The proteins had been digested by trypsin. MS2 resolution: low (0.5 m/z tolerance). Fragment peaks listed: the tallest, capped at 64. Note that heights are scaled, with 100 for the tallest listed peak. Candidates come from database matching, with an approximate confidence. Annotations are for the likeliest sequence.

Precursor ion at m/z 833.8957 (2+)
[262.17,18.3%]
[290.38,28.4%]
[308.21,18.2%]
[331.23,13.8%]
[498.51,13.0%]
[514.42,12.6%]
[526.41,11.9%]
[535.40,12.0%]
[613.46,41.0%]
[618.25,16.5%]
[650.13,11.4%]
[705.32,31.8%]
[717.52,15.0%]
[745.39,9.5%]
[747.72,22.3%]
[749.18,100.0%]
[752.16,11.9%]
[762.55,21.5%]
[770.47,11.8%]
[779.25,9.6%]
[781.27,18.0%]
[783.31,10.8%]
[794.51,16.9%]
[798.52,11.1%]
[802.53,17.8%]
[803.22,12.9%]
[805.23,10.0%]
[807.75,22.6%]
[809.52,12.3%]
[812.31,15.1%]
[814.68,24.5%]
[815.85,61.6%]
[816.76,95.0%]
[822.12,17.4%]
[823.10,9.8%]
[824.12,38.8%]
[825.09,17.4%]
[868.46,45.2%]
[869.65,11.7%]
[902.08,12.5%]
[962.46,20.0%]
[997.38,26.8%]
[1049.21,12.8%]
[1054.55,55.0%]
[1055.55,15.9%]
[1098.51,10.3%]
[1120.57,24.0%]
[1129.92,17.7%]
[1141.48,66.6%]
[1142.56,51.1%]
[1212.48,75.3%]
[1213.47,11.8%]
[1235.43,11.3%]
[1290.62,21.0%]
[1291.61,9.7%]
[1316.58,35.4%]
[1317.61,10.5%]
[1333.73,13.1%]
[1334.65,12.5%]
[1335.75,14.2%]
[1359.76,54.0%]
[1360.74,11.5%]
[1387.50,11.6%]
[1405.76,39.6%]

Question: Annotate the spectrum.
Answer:
y2 262.17
y6 618.25
y7 705.32
y8 868.46
y9 997.38
y10 1054.55
y11 1141.48
y12 1212.48
y13 1359.76
y14^2+ 749.18
b3 308.21
b5 526.41
b6 613.46
b9 962.46
b11 1120.57
b13 1290.62
b14 1405.76
y8 13C 869.65
y10 13C 1055.55
y11 13C 1142.56
y12 13C 1213.47
b13 13C 1291.61
y13 13C 1360.74

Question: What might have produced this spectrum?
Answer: GIHFASGEYSAAVDSR (firm, 99%)

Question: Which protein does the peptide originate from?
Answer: Uncharacterized protein (M408DRAFT_107214, A0A0C2XL71), residues 89 to 104.

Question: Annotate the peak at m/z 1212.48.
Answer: Peak at m/z 1212.48, assigned y12: the last 12 residues (ASGEYSAAVDSR), charge 1+.

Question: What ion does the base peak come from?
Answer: The peak at m/z 749.18 comes from y14^2+, that is, the last 14 residues (HFASGEYSAAVDSR), charge 2+.